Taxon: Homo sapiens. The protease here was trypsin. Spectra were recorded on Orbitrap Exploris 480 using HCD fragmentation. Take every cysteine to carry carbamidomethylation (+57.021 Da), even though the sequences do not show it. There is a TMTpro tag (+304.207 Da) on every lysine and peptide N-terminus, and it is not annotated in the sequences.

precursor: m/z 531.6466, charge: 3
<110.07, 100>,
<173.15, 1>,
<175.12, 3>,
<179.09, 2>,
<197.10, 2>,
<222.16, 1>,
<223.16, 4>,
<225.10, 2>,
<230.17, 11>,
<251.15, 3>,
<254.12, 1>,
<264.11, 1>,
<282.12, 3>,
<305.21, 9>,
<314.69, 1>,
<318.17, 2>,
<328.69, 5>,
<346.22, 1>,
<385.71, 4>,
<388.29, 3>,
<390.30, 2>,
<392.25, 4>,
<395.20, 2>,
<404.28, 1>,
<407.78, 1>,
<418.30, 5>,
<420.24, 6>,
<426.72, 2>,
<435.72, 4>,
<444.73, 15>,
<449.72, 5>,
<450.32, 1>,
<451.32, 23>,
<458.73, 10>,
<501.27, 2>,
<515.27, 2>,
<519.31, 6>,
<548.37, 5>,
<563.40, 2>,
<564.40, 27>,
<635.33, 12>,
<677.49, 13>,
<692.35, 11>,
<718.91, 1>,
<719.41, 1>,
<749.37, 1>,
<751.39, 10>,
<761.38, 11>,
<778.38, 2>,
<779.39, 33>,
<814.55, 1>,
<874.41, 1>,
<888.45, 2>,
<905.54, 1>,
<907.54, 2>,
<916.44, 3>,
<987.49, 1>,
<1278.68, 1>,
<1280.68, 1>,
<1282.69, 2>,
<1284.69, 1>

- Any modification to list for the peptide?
  None.

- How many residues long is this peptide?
  Residues: 9.

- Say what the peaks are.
  y(1) 451.32, y(2) 564.40, y(3) 677.49, y(4) 814.55, y(4)^2 407.78, b(1) 392.25, b(3) 635.33, b(4) 692.35, b(5) 779.39, b(6) 916.44, b(6)^2 458.73, b(7)^2 515.27, b(5)-H2O 761.38, b(6)-H2O^2 449.72, a(5) 751.39, a(6) 888.45, int SH-CO 197.10, int HL-CO 223.16, int SH 225.10, int HL 251.15, int GSH-H2O 264.11, int GSH 282.12, int GSHL 395.20, H immonium 110.07, intact tag 305.21

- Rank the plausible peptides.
  * SQDGSHLLK [confident, 99%]

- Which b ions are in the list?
  b1, b3, b4, b5, b6 and b7.

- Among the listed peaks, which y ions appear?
  y1, y2, y3 and y4.

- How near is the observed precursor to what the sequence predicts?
  Calculated m/z: 531.6466; error: 0.0 ppm.